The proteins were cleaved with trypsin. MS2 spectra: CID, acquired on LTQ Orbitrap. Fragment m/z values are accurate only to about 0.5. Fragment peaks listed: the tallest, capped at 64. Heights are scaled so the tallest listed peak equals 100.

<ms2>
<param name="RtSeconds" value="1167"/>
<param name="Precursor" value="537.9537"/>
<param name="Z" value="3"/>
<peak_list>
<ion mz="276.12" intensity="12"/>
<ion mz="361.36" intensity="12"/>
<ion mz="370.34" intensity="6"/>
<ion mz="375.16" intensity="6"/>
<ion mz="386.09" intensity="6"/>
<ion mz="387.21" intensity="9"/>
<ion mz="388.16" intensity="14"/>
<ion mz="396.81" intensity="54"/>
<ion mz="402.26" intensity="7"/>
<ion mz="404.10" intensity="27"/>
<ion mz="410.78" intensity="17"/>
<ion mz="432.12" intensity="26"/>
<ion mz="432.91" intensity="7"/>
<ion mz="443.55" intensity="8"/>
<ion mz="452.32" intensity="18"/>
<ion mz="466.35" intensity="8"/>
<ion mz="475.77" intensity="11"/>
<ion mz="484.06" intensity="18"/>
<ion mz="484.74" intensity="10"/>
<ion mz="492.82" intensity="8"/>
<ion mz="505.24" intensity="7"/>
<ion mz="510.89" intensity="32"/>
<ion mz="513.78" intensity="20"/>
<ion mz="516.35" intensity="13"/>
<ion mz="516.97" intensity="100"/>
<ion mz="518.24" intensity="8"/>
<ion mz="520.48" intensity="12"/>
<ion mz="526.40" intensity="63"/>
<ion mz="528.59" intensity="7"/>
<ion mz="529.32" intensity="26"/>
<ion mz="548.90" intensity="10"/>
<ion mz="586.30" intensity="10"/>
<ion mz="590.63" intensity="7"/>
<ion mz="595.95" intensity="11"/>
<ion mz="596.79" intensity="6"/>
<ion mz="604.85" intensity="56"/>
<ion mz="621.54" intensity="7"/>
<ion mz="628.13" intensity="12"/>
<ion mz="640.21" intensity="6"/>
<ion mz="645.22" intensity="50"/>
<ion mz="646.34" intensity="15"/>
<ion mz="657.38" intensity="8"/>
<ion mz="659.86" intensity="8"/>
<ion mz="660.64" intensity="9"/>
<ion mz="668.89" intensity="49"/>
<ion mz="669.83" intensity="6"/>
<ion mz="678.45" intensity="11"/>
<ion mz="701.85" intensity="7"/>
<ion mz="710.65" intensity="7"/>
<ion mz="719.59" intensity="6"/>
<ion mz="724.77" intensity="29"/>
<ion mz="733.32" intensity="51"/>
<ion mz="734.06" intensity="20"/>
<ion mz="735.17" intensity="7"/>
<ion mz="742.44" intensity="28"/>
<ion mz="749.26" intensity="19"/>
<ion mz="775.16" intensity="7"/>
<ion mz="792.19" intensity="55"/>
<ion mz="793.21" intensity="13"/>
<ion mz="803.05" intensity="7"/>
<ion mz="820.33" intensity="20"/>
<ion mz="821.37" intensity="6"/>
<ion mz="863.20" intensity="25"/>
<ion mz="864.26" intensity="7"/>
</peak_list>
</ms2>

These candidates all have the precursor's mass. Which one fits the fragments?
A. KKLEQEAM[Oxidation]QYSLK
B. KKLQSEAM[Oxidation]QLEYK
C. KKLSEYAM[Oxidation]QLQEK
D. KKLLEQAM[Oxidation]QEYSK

The answer is KKLSEYAM[Oxidation]QLQEK, option C. For the b and y ions, the match counts are 6 for A, 7 for B, 22 for C and 7 for D.

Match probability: 99%
Matched peaks: y2 at 276.12 | b6++ at 375.16 | y3-H2O at 386.09 | y6++ at 396.81 | y3 at 404.10 | b7++ at 410.78 | y7++ at 432.12 | b8++ at 484.06 | y8++ at 513.78 | y4 at 516.97 | b5 at 586.30 | b10++ at 604.85 | y5 at 645.22 | y5 isotope at 646.34 | b11-H2O++ at 659.86 | b11++ at 668.89 | y11++ at 678.45 | b12++ at 733.32 | y12++ at 742.44 | b6 at 749.26 | y6 at 792.19 | y6 isotope at 793.21 | b7 at 820.33 | b7 isotope at 821.37 | y7 at 863.20 | y7 isotope at 864.26